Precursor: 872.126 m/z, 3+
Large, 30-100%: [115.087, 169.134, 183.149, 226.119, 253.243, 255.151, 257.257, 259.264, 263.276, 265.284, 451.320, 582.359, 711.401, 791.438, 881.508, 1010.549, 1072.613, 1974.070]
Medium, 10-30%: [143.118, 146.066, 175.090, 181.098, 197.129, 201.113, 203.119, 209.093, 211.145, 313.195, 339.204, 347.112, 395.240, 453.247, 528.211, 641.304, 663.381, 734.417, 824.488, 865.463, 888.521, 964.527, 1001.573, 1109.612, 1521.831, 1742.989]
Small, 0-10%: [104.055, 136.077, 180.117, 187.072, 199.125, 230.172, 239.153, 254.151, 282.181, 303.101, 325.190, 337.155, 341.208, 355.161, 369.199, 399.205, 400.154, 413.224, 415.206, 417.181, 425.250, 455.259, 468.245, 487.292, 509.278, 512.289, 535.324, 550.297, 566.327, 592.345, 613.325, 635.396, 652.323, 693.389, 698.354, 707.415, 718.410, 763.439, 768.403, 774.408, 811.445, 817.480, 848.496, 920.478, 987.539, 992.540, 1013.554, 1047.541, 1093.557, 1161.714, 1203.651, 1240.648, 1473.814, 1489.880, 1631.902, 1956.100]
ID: [+42.0106]-MEPQLPVGAQPLAMVEGLEMK[+304.2071]
Match confidence: very strong
Mods: acetylation on the N-terminus and a TMTpro tag on K21; Formula: C109[13C]7H193N25[15N]2O34S3; Explained intensity: 29%; Order not fixed by the main ion series: M1-E2, P6-Q10, P11-A13
Assignments:
imm(M)	104.055
int PVG	254.151
int PLA	282.181
b2	303.101
int PQL	339.204
int EPQ	355.161
b3	400.154
int PLAM	413.224
int MVEG	417.181
y1	451.320
int PVGAQ	453.247
int EPQL	468.245
int PLAMV	512.289
b4	528.211
int PQLPV	535.324
int PVGAQP	550.297
y2	582.359
int PQLPVG	592.345
y3-H2O	693.389
y3	711.401
y4	824.488
y5	881.508
y16^2	987.539
y6-H2O	992.540
y6	1010.549
y7	1109.612
y8	1240.648
y11	1521.831
y16	1974.070

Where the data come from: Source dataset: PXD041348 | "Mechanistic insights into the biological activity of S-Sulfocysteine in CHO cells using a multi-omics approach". Taxonomy: Cricetulus griseus. Sample conditions: run type: fraction series; strain: CHO-K1 GS; material: cells; extract: tryptic peptides, high pH reversed-phase fraction; fraction: fraction 3. Peptides were produced with trypsin as the protease. The measurements were made on timsTOF Pro.